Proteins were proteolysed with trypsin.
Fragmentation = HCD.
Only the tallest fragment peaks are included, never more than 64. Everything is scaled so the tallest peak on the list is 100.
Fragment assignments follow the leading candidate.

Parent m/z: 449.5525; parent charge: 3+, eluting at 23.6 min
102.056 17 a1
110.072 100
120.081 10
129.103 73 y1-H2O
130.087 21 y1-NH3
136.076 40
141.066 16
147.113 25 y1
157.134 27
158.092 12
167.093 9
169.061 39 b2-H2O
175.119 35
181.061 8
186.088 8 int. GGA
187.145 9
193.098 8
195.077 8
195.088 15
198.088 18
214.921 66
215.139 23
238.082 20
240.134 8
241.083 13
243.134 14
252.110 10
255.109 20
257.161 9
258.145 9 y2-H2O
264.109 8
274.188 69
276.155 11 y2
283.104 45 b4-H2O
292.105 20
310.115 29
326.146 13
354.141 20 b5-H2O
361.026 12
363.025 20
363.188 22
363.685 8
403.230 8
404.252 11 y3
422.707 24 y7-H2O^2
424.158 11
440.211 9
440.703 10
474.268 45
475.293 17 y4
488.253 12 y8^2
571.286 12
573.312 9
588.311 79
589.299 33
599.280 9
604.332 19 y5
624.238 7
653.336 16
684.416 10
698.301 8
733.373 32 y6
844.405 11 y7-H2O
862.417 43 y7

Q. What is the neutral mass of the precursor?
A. A neutral mass of 1345.636 Da follows from (m/z − 1.00728) × 3.

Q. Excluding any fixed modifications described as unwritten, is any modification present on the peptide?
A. Nope.

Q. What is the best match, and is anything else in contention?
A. EGGGAIEEEAKEK (confident)

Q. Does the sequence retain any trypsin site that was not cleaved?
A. 1 left uncut: after K11.

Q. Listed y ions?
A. y1, y2, y3, y4, y5, y6, y7 and y8.

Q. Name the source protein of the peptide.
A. SWI/SNF complex subunit SMARCC2 (SMARCC2, Q8TAQ2, Homo sapiens), residues 777 to 789.

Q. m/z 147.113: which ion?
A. What appears at m/z 147.113 is y1, namely the last residue (K), charge 1+.